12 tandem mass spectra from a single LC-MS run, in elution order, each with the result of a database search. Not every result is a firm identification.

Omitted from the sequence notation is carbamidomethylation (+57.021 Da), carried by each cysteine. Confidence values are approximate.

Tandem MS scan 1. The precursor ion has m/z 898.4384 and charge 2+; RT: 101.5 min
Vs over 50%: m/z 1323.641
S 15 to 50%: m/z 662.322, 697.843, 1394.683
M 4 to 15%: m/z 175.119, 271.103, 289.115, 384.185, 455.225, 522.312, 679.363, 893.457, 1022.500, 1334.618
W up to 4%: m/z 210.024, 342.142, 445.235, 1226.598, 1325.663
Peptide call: SGGSIAPGFEGGQQ[Deamidated]PLHR (weak); alternatively SGGSIAPGFEGGQ[Deamidated]QPLHR (weak)
Positional isomers that this scan does not fully resolve.
Matched peaks for the leading candidate: 175.119 (y(1)) | 271.103 (b(4)-H2O) | 289.115 (b(4)) | 384.185 (b(5)-H2O) | 455.225 (b(6)-H2O) | 522.312 (y(4)) | 662.322 (y(12)^2+) | 697.843 (y(13)^2+) | 893.457 (y(8)) | 1022.500 (y(9)) | 1226.598 (y(11)) | 1323.641 (y(12)) | 1394.683 (y(13))

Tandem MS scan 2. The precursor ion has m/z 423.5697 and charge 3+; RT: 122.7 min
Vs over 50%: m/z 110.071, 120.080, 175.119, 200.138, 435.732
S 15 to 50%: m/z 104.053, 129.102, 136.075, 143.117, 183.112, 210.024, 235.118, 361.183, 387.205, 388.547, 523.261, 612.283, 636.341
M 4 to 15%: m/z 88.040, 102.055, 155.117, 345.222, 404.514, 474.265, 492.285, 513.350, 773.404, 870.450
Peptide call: NLGIPHLYQGR picked at isotope +1 (very strong)
Bond coverage: 5 of 10
Matched peaks: 110.071 (Imm-H) | 136.075 (Imm-Y) | 175.119 (y(1)) | 200.138 (a(2)) | 235.118 (internal PH) | 387.205 (y(6)^2+) | 435.732 (y(7)^2+) | 523.261 (y(4)) | 636.341 (y(5)) | 773.404 (y(6)) | 870.450 (y(7))

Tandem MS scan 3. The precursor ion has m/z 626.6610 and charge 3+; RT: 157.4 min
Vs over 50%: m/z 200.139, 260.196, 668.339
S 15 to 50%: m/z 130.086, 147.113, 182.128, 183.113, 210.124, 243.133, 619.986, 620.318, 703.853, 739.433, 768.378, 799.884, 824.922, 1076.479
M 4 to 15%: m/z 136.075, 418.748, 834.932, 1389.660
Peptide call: QVLEAPQMDRLYGDLK picked at isotope +2 (strong)
Bond coverage: 6 of 15
Matched peaks: 130.086 (y(1)-NH3) | 136.075 (Imm-Y) | 147.113 (y(1)) | 200.139 (a(2)) | 210.124 (b(2)-H2O) | 243.133 (internal LE) | 260.196 (y(2)) | 619.986 (precursor-H2O^3+) | 620.318 (precursor-NH3^3+) | 668.339 (y(11)^2+) | 703.853 (y(12)^2+) | 768.378 (y(13)^2+) | 799.884 (b(14)-H2O^2+) | 824.922 (y(14)^2+)

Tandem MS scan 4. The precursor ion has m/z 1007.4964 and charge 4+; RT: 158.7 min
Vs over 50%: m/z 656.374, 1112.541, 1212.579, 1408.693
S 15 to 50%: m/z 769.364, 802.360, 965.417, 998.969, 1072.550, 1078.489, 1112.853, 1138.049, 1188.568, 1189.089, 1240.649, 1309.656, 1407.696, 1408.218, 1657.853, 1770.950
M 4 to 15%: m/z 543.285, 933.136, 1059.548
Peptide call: IRTGDLPTENDPVELTNQNTPLKVNGMLYACTAHSR picked at isotope +1 (moderate); alternatively IRTGDLPTENDPVELTNQNTPLKVN[Deamidated]GMLYACTAHSR (very weak)
Deamidation and a 13C precursor both add about 1 Da.
Matched peaks for the leading candidate: 543.285 (b(5)) | 656.374 (b(6)) | 769.364 (b(14)^2+) | 802.360 (y(7)) | 965.417 (y(8)) | 1078.489 (y(9)) | 1138.049 (y(20)^2+) | 1188.568 (y(21)^2+) | 1212.579 (b(11)) | 1309.656 (b(12)) | 1407.696 (y(25)^2+) | 1408.693 (b(13))

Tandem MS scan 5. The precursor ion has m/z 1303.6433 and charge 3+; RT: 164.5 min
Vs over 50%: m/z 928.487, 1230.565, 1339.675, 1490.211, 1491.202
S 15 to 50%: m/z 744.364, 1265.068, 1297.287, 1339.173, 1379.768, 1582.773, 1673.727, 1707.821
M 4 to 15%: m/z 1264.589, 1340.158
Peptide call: KYSDHIALPIQLPKEQAATEGEEQPAEEWETVNR picked at isotope +2 (weak)
Matched peaks: 744.364 (b(6)) | 928.487 (b(8)) | 1230.565 (y(10)) | 1264.589 (y(22)^2+) | 1297.287 (precursor-NH3^3+) | 1339.173 (b(24)^2+) | 1339.675 (b(24)^2+ isotope) | 1379.768 (b(12)) | 1490.211 (y(26)^2+) | 1673.727 (y(14))

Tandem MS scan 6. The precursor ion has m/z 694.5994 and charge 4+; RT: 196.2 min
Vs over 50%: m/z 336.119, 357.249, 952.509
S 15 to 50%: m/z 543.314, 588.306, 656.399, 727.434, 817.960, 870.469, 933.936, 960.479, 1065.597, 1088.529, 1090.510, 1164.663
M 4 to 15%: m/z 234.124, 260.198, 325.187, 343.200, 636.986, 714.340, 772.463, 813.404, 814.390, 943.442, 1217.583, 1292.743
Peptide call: SGKDTVASMLMEHPEVATYALADPLK picked at isotope +1 (weak)
Matched peaks: 260.198 (y(2)) | 357.249 (y(3)) | 543.314 (y(5)) | 588.306 (b(6)) | 656.399 (y(6)) | 727.434 (y(7)) | 933.936 (b(18)-H2O^2+)

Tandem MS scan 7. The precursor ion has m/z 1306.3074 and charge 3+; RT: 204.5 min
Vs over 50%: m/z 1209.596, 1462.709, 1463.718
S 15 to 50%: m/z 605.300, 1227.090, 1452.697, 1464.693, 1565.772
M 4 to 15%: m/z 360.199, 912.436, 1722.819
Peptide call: GQIEVDEAYRTTVPN[Deamidated]IYGAGDVIGWPSLASAAHDQGR picked at isotope +2 (weak); alternatively GQIEVDEAYRTTVPNIYGAGDVIGWPSLASAAHDQGR picked at isotope +3 (very weak)
Deamidation and a 13C precursor both add about 1 Da.
Matched peaks for the leading candidate: 360.199 (y(3)) | 605.300 (y(12)^2+) | 912.436 (y(9)) | 1209.596 (y(12)) | 1227.090 (y(24)^2+) | 1452.697 (y(14)) | 1462.709 (b(13)) | 1463.718 (b(13) isotope) | 1565.772 (y(15))

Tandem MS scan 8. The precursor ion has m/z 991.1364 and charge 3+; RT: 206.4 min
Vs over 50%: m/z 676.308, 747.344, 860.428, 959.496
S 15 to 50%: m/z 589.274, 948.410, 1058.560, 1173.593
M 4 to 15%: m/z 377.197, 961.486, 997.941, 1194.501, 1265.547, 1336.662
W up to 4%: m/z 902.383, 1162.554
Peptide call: VGMDDLAAEM[Oxidation]KGGDLNYDVVIASPDAMR picked at isotope +2 (weak); alternatively VGM[Oxidation]DDLAAEMKGGDLNYDVVIASPDAMR picked at isotope +2 (very weak)
Positional isomers that this scan does not fully resolve.
Matched peaks for the leading candidate: 377.197 (y(3)) | 589.274 (y(5)) | 676.308 (y(6)) | 747.344 (y(7)) | 860.428 (y(8)) | 902.383 (b(9)) | 959.496 (y(9)) | 1058.560 (y(10)) | 1173.593 (y(11)) | 1336.662 (y(12))

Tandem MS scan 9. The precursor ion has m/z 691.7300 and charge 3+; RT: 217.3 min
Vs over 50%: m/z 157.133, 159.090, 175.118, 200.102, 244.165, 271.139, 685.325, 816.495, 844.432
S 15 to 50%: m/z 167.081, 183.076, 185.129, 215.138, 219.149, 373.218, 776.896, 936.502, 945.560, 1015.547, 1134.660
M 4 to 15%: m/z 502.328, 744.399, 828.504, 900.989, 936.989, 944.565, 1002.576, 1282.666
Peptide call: LPEKAIAEYLQSNITLLR picked at isotope +1 (strong)
Bond coverage: 5 of 17
Matched peaks: 175.118 (y(1)) | 502.328 (y(4)) | 816.495 (y(7)) | 944.565 (y(8)) | 1015.547 (b(9))

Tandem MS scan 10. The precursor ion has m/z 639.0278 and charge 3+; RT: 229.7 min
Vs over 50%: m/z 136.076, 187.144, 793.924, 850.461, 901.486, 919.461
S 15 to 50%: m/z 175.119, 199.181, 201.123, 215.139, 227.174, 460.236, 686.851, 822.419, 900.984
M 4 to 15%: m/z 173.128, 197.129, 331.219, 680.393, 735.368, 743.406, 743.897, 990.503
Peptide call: ITITLDEELLDVIDRR picked at isotope +1 (strong); alternatively ILLEAALSIAPSAEVFNR picked at isotope +1 (very weak)
Different peptides fit this precursor.
Bond coverage: 7 of 15
Matched peaks for the leading candidate: 175.119 (y(1)) | 187.144 (a(2)) | 197.129 (b(2)-H2O) | 199.181 (internal LL-CO) | 215.139 (b(2)) | 227.174 (internal LL) | 331.219 (y(2)) | 686.851 (y(11)^2+) | 743.406 (y(12)^2+) | 793.924 (y(13)^2+) | 850.461 (y(14)^2+) | 900.984 (y(15)^2+) | 901.486 (y(15)^2+ isotope)

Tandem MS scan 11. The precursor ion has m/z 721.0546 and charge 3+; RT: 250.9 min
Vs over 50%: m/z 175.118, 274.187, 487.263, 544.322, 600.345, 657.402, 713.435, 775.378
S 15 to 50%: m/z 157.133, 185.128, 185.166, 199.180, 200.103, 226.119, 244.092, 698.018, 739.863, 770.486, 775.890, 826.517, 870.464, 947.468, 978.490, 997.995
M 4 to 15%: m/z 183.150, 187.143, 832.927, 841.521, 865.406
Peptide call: DQPNPAELIDAGIILLPQSR picked at isotope +1 (moderate); alternatively DQPN[Deamidated]PAELIDAGIILLPQSR (very weak)
Deamidation and a 13C precursor both add about 1 Da.
Matched peaks for the leading candidate: 175.118 (y(1)) | 244.092 (b(2)) | 487.263 (y(4)) | 600.345 (y(5)) | 713.435 (y(6)) | 826.517 (y(7)) | 865.406 (b(8)) | 978.490 (b(9))

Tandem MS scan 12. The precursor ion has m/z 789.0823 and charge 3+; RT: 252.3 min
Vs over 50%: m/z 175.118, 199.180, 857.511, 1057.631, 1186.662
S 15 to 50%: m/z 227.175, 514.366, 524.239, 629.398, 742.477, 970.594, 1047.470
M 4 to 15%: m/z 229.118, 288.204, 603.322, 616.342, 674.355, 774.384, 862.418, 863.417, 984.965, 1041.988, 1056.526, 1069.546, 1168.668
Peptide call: QQLSATYGDTIESLDIDLLLR picked at isotope +1 (strong)
Bond coverage: 9 of 20
Matched peaks: 175.118 (y(1)) | 199.180 (internal LL-CO) | 227.175 (internal LL) | 229.118 (internal LD) | 288.204 (y(2)) | 514.366 (y(4)) | 629.398 (y(5)) | 742.477 (y(6)) | 774.384 (b(7)-H2O) | 857.511 (y(7)) | 970.594 (y(8)) | 1047.470 (b(10)-H2O) | 1057.631 (y(9)) | 1168.668 (y(10)-H2O) | 1186.662 (y(10))

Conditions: The sample material stems from Pseudomonas putida KT2440. Conditions of this sample: strain: PaW85 (KT2440 isogenic); material: whole cells; genotype: wild type; medium: M9 glucose + casamino acids; time: mid-log phase. The proteins underwent trypsin digestion. The instrument was LTQ Orbitrap XL.